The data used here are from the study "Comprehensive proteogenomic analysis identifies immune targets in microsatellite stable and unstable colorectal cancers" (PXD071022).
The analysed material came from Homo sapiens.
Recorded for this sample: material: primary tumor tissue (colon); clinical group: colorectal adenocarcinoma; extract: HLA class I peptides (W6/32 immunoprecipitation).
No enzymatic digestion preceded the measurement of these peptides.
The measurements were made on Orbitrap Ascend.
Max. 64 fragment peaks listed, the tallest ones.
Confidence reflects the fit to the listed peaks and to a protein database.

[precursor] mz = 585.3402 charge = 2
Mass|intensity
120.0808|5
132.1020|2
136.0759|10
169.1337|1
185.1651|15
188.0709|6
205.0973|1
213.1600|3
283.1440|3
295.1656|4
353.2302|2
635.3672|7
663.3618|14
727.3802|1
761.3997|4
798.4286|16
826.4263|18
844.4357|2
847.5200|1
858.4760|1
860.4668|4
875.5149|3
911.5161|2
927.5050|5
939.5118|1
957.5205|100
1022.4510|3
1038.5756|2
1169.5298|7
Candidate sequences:
1. VLPVRYFYL | near certain
Molecular formula: C60H88N12O12
Calculated monoisotopic mass: 1168.6645 Da
Explained intensity: 76%
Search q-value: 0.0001
Protein match: Protein O-glucosyltransferase 3 (POGLUT3, Q7Z4H8)
Organism: Homo sapiens
Observed mass: 1168.666 Da
Order not shown by the fragments: V1-L2, R5-F7
Identified fragments: {"132.1020": "y1", "295.1656": "y2", "761.3997": "y5", "860.4668": "y6", "957.5205": "y7", "213.1600": "b2", "875.5149": "b7", "1038.5756": "b8", "185.1651": "a2", "847.5200": "a7", "353.2302": "internal PVR", "663.3618": "internal PVRYF", "826.4263": "internal PVRYFY", "120.0808": "F immonium", "136.0759": "Y immonium"}